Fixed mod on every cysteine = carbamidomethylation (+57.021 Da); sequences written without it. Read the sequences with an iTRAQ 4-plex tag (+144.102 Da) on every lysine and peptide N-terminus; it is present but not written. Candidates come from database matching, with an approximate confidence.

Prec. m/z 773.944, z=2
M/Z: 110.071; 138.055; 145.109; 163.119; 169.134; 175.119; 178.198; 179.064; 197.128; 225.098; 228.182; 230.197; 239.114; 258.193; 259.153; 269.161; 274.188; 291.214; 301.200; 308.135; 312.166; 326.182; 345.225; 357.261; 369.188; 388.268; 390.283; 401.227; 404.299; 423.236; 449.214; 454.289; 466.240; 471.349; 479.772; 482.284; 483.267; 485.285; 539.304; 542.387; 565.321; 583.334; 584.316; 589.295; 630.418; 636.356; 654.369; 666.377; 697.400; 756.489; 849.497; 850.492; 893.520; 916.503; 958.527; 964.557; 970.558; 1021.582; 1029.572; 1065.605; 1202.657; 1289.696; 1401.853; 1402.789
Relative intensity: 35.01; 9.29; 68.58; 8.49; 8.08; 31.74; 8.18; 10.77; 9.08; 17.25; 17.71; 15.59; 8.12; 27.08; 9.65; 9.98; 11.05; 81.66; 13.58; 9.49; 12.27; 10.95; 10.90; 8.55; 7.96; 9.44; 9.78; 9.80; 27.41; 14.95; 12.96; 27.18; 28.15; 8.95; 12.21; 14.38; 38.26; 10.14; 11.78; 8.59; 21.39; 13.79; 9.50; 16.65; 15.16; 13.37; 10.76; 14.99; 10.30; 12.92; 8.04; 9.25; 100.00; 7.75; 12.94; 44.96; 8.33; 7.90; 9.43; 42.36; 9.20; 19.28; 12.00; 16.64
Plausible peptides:
1. LSHTAPVLTPGPGR (0.99)
PTMs: only the fixed ones
Calculated mass: 1545.8749 Da
Intensity explained: 58%
Protein: Ciliary microtubule associated protein 1B (Cimap1b, Q5M8M2)
Protein positions: 93-106
Observed mass: 1545.873 Da
Order taken from the database: P6-V7, P10-G13
Assignments:
175.119  y1
483.267  y5
584.316  y6
697.400  y7
893.520  y9
964.557  y10
1065.605  y11
1202.657  y12
1289.696  y13
258.193  b1
345.225  b2
482.284  b3
583.334  b4
654.369  b5
850.492  b7
312.166  y3-NH3
369.188  y4-NH3
466.240  y5-NH3
565.321  b4-H2O
636.356  b5-H2O
230.197  a1
454.289  a3
169.134  internal-PV-CO
197.128  internal-PV
225.098  internal-SH
239.114  internal-HT
110.071  imm(H)
145.109  intact tag

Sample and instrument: Sampled organism(s): Mus musculus. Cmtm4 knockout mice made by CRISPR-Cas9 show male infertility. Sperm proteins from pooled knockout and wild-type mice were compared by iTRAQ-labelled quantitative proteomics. The sample: material: sperm; itraq mix: Cmtm4 knockout and wild type. The proteins underwent trypsin digestion. Analysis was carried out on Q Exactive.